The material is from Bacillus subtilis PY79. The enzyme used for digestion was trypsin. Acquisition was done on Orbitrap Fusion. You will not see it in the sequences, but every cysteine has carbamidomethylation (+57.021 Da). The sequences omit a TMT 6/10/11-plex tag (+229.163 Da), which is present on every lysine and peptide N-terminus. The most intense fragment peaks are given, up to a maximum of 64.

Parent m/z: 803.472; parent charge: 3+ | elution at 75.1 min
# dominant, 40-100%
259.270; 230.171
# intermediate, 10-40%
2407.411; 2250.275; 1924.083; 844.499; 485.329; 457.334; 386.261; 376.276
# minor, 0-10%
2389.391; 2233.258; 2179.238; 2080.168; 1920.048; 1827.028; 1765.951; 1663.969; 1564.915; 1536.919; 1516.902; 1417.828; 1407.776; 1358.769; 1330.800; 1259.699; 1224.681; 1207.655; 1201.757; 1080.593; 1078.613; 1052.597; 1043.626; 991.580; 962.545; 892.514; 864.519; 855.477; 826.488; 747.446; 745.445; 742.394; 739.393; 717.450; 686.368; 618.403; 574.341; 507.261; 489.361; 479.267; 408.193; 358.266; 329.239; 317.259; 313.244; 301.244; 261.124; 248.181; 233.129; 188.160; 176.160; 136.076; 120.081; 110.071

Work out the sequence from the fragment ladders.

For the precursor at m/z 803.472 in charge state 3+, the neutral mass is 2407.394 Da.

y series from the C-terminal end, starting value H2O + H+ (19.018):
y1 376.276: +357.258 = K(+229.16)
y2 489.361: +113.085 = L/I
y3 618.403: +129.042 = E
y4 747.446: +129.043 = E
y5 844.499: +97.053 = P
y6 1201.757: +357.258 = K(+229.16)
y7 1330.800: +129.043 = E
y8 1417.828: +87.028 = S
y9 1516.902: +99.074 = V
y10 1663.969: +147.067 = F
y11 1827.028: +163.059 = Y
y12 1924.083: +97.055 = P
y ion 2080.168: +156.085 = a gap that fits R, or G + V (order open)
Delta mass, final y ion to intact peptide (MH+): 328.23 = V with the terminal +229.16

Reading from the N-terminal end, the b series starts at a proton (1.007):
b1 329.239: +328.232 = V with the terminal +229.16
b2 386.261: +57.022 = G
b3 485.329: +99.068 = V
b5 745.445: +260.116 = a gap that fits L/I + M(+15.99), or P + Y (order open)
b6 892.514: +147.069 = F
b7 991.580: +99.066 = V
b8 1078.613: +87.033 = S
b9 1207.655: +129.042 = E
b10 1564.915: +357.260 = K(+229.16)
b ion 1920.048: +355.133 = an unassigned stretch
Beyond the last b ion, up to the whole peptide (MH+, less water): 470.34 = a gap that fits K(+229.16) + L/I (order open)

Record: peptide VGVPYFVSEKPEELK, matched; mass 2407.397 Da, calculated. Note that the steps do not separate L from I.

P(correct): 99%
Assignments: y1 376.276 | y2 489.361 | y3 618.403 | y4 747.446 | y5 844.499 | y6 1201.757 | y7 1330.800 | y8 1417.828 | y9 1516.902 | y10 1663.969 | y11 1827.028 | y12 1924.083 | y12^2 962.545 | y14 2080.168 | b1 329.239 | b2 386.261 | b3 485.329 | b5 745.445 | b6 892.514 | b7 991.580 | b8 1078.613 | b9 1207.655 | b10 1564.915 | b13 1920.048 | y5-H2O 826.488 | a1 301.244 | a2 358.266 | a3 457.334 | a5 717.450 | a6 864.519 | a10 1536.919 | int(PY-CO) 233.129 | int(PY) 261.124 | int(PYF) 408.193 | int(VPYF) 507.261 | int(SEK) 574.341 | immonium F 120.081 | immonium Y 136.076 | cleaved tag 230.171